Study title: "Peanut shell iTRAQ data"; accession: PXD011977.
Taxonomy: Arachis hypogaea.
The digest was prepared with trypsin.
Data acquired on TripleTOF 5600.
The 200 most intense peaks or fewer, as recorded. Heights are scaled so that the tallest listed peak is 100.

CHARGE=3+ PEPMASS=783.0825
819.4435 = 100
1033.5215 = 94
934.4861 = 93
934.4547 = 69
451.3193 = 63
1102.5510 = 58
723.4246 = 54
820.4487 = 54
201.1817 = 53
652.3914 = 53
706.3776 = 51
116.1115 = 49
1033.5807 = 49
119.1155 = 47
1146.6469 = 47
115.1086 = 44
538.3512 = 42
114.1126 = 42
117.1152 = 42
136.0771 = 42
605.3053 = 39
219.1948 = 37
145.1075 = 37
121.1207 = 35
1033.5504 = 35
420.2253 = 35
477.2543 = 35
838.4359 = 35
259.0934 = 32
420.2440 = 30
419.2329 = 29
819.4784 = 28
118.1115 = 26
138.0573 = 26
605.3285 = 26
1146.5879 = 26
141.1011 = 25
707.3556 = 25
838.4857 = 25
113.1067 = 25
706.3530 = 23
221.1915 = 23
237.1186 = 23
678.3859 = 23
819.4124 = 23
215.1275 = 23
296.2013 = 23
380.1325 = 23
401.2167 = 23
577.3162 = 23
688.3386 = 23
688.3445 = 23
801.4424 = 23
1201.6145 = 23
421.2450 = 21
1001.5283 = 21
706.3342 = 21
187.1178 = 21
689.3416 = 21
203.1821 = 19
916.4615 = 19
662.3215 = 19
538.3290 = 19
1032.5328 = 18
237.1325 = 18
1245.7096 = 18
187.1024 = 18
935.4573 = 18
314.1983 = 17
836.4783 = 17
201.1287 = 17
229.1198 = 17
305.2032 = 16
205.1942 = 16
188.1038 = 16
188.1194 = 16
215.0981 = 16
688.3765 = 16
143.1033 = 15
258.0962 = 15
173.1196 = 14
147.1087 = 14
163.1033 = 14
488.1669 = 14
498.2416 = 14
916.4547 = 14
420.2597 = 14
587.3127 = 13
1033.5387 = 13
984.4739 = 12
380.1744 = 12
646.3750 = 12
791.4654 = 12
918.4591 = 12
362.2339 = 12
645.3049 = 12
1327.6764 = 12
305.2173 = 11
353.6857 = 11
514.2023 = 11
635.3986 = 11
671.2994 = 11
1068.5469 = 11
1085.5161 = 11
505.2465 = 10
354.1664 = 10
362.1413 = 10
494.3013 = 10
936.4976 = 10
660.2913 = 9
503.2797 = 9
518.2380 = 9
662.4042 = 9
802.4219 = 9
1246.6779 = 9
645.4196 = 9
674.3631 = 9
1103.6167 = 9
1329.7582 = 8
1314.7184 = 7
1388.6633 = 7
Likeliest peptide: [iTRAQ8plex]-DGQTLN[Deamidated]VLVTYDANSK[iTRAQ8plex] (prob. 99%)
Calculated monoisotopic mass: 2346.2528 Da
Mass error: -11.6 ppm
Share of listed intensity explained: 43%
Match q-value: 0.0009
Annotation:
113.1067,reporter
114.1126,reporter
115.1086,reporter
116.1115,reporter
117.1152,reporter
118.1115,reporter
119.1155,reporter
121.1207,reporter
136.0771,Imm-Y
420.2440,b1
451.3193,y1
477.2543,b2
538.3512,y2
577.3162,a3
587.3127,b3-H2O
605.3285,b3
652.3914,y3
688.3445,b4-H2O
689.3416,b4-H2O isotope
706.3776,b4
723.4246,y4
801.4424,b5-H2O
802.4219,b5-NH3
819.4435,b5
820.4487,b5 isotope
916.4615,b6-H2O
934.4861,b6
1001.5283,y6
1033.5504,b7
1102.5510,y7
1146.6469,b8
1201.6145,y8
1245.7096,b9
1314.7184,y9